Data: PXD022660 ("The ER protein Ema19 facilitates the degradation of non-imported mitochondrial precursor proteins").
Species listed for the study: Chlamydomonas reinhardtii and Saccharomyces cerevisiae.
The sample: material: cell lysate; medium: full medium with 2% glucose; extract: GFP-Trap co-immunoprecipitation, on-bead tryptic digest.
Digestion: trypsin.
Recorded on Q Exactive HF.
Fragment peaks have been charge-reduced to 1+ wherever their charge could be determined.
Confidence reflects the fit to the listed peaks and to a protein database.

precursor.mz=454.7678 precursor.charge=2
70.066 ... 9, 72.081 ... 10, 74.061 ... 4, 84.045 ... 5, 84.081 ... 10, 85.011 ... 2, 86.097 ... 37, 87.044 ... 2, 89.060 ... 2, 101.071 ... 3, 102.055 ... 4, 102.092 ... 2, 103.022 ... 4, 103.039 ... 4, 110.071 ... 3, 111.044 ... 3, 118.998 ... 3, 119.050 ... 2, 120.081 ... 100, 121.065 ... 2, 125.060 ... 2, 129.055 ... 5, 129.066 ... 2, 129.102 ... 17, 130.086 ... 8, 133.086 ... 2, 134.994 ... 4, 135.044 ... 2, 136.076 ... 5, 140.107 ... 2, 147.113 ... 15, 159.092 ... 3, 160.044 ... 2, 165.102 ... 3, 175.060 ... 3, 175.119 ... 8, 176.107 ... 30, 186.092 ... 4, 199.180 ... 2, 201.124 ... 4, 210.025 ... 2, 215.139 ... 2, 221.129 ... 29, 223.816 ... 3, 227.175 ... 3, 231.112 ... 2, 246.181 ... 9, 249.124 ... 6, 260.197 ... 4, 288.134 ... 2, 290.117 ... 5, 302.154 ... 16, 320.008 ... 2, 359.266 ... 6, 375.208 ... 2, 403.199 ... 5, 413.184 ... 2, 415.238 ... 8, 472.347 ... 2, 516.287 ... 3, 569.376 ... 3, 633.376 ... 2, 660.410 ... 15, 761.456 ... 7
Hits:
#1 FTGMILVK | 0.99
PTMs: none | Elemental formula: C43H73N9O10S | Monoisotopic mass: 907.5201 Da | Precursor mass error: +1.0 ppm | Share of listed intensity explained: 67% | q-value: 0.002 | From protein: Bifunctional purine biosynthetic protein ADE5,7 (ADE57, P07244) | Protein positions: 278-285 | Protein's organism: Saccharomyces cerevisiae | Measured neutral mass: 907.521 Da
Assigned peaks: 72.081 [imm. V] | 74.061 [imm. T] | 84.081 [imm. K-NH3] | 86.097 [imm. L/I] | 120.081 [imm. F] | 129.102 [y1-H2O] | 130.086 [y1-NH3] | 147.113 [y1] | 199.180 [int(IL-CO)] | 221.129 [a2] | 227.175 [int(IL)] | 231.112 [b2-H2O] | 246.181 [y2] | 249.124 [b2] | 288.134 [b3-H2O] | 290.117 [int(TGM)] | 302.154 [int(GMI)] | 359.266 [y3] | 403.199 [int(TGMI)] | 415.238 [int(GMIL)] | 472.347 [y4] | 660.410 [y6] | 761.456 [y7]